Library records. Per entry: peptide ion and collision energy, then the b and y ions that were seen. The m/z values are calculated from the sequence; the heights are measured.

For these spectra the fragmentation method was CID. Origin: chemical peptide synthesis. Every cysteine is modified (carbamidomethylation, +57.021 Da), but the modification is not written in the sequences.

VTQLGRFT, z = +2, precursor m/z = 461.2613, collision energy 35
201.123 891 b2
240.632 31 y4^2
267.134 92 y2
297.174 15 y5^2
328.198 31 b6^2
329.182 277 b3
361.203 815 y6^2
401.732 507 b7^2
411.727 215 y7^2
423.235 77 y3
442.266 876 b4
480.257 999 y4
499.287 61 b5
593.341 599 y5
655.389 246 b6
721.399 507 y6
802.457 277 b7
822.447 61 y7

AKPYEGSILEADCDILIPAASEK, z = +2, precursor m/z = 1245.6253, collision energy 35
363.187 20 y3
434.225 30 y4
505.262 20 y5
589.298 10 b5
602.314 999 y6
715.398 140 y7
733.352 20 b7
828.483 120 y8
846.436 70 b8
888.430 10 b16^2
941.567 140 y9
944.972 10 b17^2
959.520 80 b9
1016.001 30 y19^2
1029.017 20 b19^2
1056.594 40 y10
1064.535 30 b20^2
1088.562 110 b10
1146.059 190 y21^2
1159.599 100 b11
1172.573 40 b22^2
1210.107 20 y22^2
1216.624 180 y11
1274.626 120 b12
1331.651 90 y12
1402.688 130 y13
1434.657 10 b13
1531.731 110 y14
1549.684 90 b14
1644.815 140 y15
1662.768 90 b15
1757.899 60 y16
1775.852 110 b16
1844.931 20 y17
1888.936 679 b17
1901.953 40 y18

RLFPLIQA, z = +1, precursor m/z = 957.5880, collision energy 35
270.192 30 b2
331.198 50 y3
417.261 250 b3
514.314 70 b4
541.334 490 y5
627.398 280 b5
688.403 280 y6
740.482 569 b6
801.487 50 y7
868.540 999 b7

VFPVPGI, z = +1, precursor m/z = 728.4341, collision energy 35
247.144 110 b2
286.176 999 y3
344.197 250 b3
385.245 50 y4
443.265 899 b4
482.297 999 y5
540.318 50 b5
597.340 559 b6
629.366 30 y6